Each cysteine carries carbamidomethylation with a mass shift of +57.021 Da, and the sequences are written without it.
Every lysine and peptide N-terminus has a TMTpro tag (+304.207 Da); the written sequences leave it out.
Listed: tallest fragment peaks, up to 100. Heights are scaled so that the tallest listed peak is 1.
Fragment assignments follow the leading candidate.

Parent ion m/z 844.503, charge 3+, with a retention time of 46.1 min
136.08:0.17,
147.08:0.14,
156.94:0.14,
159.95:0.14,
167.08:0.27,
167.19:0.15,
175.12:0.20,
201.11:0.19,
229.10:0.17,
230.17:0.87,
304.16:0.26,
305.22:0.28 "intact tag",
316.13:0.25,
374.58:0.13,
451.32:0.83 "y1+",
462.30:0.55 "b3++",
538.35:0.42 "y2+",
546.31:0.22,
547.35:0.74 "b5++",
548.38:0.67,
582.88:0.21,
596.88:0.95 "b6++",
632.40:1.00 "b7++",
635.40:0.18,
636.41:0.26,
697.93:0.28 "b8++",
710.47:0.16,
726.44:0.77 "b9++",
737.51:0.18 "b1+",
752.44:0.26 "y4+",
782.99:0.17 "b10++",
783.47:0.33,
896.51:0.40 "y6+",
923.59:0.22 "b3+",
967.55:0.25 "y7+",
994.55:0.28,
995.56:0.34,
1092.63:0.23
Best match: KADIGVAMGIAGSDVSK [90%]
PTMs: only the fixed ones
Elemental formula: C92[13C]21H194N22[15N]6O33S
Theoretical neutral mass: 2530.4610 Da
Backbone bonds with an ion: 12 of 16
Organism: Mus musculus
Precursor neutral mass: 2530.487 Da
Residues whose order the peaks leave open: A2-D3, I4-G5, G12-S13, D14-V15

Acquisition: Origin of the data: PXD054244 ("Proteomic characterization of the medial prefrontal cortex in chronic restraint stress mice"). This one is from Mus musculus. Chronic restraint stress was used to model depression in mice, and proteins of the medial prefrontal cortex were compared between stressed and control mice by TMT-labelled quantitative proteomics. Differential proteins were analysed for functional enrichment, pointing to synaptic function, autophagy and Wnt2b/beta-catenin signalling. Conditions of this sample: material: medial prefrontal cortex. Enzyme: trypsin. Spectrometer: Orbitrap Fusion Lumos.